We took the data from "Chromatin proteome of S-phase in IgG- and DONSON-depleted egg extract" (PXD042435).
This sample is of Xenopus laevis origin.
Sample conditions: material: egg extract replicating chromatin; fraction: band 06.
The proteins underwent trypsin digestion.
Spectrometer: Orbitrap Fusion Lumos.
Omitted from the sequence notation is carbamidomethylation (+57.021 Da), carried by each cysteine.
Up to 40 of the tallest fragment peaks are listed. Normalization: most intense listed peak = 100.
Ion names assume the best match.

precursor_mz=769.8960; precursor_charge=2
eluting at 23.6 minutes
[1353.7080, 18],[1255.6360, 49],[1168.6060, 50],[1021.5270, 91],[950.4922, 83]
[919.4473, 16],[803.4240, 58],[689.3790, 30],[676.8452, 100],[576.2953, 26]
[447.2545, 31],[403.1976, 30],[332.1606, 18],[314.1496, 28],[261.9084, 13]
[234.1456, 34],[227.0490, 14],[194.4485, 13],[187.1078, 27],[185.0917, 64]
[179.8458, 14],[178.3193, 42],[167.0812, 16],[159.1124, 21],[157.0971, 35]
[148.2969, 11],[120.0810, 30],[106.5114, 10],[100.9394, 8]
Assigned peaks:
* 676.8452 = y12 2+
* 1021.5270 = y9
* 950.4922 = y8
* 185.0917 = int(SP)
* 803.4240 = y7
* 1168.6060 = y10
* 1255.6360 = y11
* 157.0971 = int(SP-CO)
* 234.1456 = y2
* 447.2545 = y4
* 120.0810 = immonium F
* 689.3790 = y6
* 403.1976 = int(PSFA)
* 314.1496 = int(PSF-H2O)
* 187.1078 = b2
* 576.2953 = y5
* 159.1124 = a2
* 332.1606 = int(PSF)
* 167.0812 = int(SP-H2O)
Leading candidate: VSPSFAFNLENVSK (confidence 99%)
Mods: none | Chemical formula: C70H107N17O22 | Monoisotopic mass: 1537.7777 Da | Share of listed intensity explained: 84% | Backbone bonds with an ion: 10 of 13 | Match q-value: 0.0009 | Order taken from the database: V1-S2, N11-V12, S13-K14